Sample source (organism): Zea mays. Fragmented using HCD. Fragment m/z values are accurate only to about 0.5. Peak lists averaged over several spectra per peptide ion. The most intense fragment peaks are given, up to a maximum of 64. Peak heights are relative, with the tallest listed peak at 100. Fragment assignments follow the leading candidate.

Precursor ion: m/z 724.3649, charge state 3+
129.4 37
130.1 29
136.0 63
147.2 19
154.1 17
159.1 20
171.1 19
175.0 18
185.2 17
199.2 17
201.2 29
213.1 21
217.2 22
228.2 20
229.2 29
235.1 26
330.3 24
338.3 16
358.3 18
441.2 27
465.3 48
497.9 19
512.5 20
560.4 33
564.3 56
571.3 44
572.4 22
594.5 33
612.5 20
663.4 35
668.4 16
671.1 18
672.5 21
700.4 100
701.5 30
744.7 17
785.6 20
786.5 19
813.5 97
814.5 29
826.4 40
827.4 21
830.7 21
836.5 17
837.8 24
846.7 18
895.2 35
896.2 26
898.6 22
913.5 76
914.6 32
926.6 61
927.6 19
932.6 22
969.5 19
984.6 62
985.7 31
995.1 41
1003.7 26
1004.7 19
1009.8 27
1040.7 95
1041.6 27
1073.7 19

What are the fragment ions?
y1+ at 147.2 | y4+ at 465.3 | y5+ at 564.3 | y6+ at 663.4 | y7+ at 826.4 | y8+ at 913.5 | y9+ at 984.6 | b5+ at 571.3 | b6+ at 700.4 | b7+ at 813.5 | b8+ at 926.6 | b9+ at 1040.7 | b10++ at 594.5 | y2-NH3+ at 201.2 | imm(Y) at 136.0 | b5+ 13C at 572.4 | b6+ 13C at 701.5 | b7+ 13C at 814.5 | y7+ 13C at 827.4 | y8+ 13C at 914.6 | b8+ 13C at 927.6 | y9+ 13C at 985.7 | b9+ 13C at 1041.6

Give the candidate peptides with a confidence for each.
REGLDELLNFASYVVC(cam)SAK 99%

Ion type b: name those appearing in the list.
b5, b6, b7, b8, b9 and b10.

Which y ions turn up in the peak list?
y1, y4, y5, y6, y7, y8 and y9.